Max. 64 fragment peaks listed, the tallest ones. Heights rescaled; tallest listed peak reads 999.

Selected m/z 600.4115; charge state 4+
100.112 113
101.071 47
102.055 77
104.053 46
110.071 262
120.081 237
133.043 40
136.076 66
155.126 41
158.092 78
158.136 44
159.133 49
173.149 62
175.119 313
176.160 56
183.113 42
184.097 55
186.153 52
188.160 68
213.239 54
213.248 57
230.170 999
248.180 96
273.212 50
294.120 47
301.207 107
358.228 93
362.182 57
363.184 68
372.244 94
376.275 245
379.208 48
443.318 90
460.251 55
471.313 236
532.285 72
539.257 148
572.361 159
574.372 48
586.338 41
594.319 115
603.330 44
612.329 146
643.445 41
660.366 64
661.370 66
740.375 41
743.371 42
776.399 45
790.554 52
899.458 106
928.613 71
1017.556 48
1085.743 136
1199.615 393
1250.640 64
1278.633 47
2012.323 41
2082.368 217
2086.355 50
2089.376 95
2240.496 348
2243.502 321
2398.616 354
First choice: (+229.16)-AAVAGK(+229.16)K(+229.16)PVVGK(+229.16)K(+229.16) - 0.90
Formula: C97[13C]20H205N22[15N]5O24
Precursor mass error: -0.2 ppm
Intensity explained: 32%
Bond coverage: 6 of 12
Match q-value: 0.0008
Protein match: Large ribosomal subunit protein uL4 (RPL4, P36578)
Residues the ladder does not order: A4-K7, P8-V10, G11-K12
What each peak is: 230.170 -> intact tag, 273.212 -> a(1), 301.207 -> b(1), 372.244 -> b(2), 376.275 -> y(1), 443.318 -> a(3), 471.313 -> b(3), 643.445 -> y(10)+++, 790.554 -> y(3), 1085.743 -> y(6), 2398.616 -> precursor

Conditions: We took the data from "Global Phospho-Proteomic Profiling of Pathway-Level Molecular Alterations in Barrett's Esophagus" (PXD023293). In terms of species, the sample is from Homo sapiens. Biopsies lysed in 8 M urea, homogenized, reduced/alkylated, trypsin digested, TMT-11plex labelled and pooled; offline reverse-phase fractionation (discovery cohort); TiO2 phosphopeptide enrichment; Easy nLC 1200 nanoflow LC on Q Exactive HF-X, HCD; MaxQuant search. Experimental condition: material: esophageal biopsy; multiplexed: Barrett's esophagus, paired adjacent normal and non-Barrett's control biopsies. Proteins were subjected to digestion with trypsin. Which instrument? Q Exactive HF-X. Fragment peaks have been charge-reduced to 1+ wherever their charge could be determined.